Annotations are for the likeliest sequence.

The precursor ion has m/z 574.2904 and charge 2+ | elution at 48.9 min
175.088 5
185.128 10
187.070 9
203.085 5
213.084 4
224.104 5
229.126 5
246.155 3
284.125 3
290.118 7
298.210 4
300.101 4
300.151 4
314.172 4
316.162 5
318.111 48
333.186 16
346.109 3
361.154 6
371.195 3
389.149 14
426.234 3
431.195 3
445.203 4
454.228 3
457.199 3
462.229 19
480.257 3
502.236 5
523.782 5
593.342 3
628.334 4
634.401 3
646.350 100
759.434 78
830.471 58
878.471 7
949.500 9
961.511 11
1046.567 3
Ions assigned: 246.16 = y(2)+ +AR, 333.19 = y(3)+ +S, 462.23 = y(4)+ +E, 646.35 = y(6)+ +AL, 759.43 = y(7)+ +L, 830.47 = y(8)+ +A, 961.51 = y(9)+ +M, 187.07 = b(2)+ +AD, 318.11 = b(3)+ +M, 389.15 = b(4)+ +A, 502.24 = b(5)+ +L, 229.13 = y(2)-NH3+, 316.16 = y(3)-NH3+, 445.20 = y(4)-NH3+, 628.33 = y(6)-H2O+, 300.10 = b(3)-H2O+, 290.12 = a(3)+, 361.15 = a(4)+, 175.09 = int MA-CO, 185.13 = int AL, 203.09 = int MA, 298.21 = int LAL, 314.17 = int ALE, 431.20 = int DMAL
Possible peptides:
  ADMALALESAR (0.99)
PTMs: none; Precursor error: -3.5 ppm; Bond coverage: 7 of 10; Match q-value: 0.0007; Protein's organism: Rattus norvegicus; Precursor neutral mass: 1146.566 Da; Specificity: one end was not made by the enzyme; Residues the ladder does not order: A1-D2, A6-L7, A10-R11

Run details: Source organism: Rattus norvegicus. Sample conditions: strain: Sprague-Dawley; material: liver tissue. Proteins were proteolysed with trypsin. Instrument | impact II.